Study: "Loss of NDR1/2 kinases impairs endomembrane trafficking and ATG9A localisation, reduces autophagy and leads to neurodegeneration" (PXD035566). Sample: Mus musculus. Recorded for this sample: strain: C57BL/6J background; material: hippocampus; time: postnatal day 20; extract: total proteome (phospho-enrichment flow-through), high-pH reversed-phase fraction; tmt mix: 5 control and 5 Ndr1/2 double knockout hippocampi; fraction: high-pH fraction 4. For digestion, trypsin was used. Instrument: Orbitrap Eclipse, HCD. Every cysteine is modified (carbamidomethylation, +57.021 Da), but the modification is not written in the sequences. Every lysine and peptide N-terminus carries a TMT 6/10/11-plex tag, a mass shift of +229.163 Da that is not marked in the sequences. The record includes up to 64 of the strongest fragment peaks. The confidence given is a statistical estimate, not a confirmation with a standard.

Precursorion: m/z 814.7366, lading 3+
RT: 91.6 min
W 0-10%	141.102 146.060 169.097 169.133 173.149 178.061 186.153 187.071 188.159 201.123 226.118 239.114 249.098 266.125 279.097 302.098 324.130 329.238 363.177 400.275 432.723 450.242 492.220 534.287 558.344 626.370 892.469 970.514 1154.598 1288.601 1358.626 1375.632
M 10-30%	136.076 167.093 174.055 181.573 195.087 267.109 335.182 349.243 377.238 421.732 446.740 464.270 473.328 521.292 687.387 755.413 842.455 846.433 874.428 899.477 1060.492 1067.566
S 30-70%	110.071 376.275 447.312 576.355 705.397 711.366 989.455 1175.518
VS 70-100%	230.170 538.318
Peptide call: FSGW(kyn)YDADLSPAGHEEAK, high, 90%
Precursor error: -1.0 ppm | Matched intensity: 80% | Taxon: Mus musculus | Stretches of unproven order: none
Fragment annotation:
ion	m/z
y1	376.275
y2	447.312
y3	576.355
y4	705.397
y5	842.455
y5++	421.732
y6	899.477
y6++	450.242
y7	970.514
y8	1067.566
y8++	534.287
y9	1154.598
b1	377.238
b2	464.270
b3	521.292
b4	711.366
b5	874.428
b6	989.455
b7	1060.492
b8	1175.518
b9	1288.601
b10	1375.632
y3-H2O	558.344
y4-H2O	687.387
a1	349.243
a5	846.433
int(PA-CO)	141.102
int(GH-CO)	167.093
int(PA)	169.097
int(DA)	187.071
int(GH)	195.087
int(LS)	201.123
int(PAG)	226.118
int(HE-CO)	239.114
int(HE-H2O)	249.098
int(AGH)	266.125
int(HE)	267.109
int(YD)	279.097
int(DAD)	302.098
int(GHE)	324.130
int(PAGH)	363.177
int(PAGHE)	492.220
imm H	110.071
imm Y	136.076
cleaved tag	230.170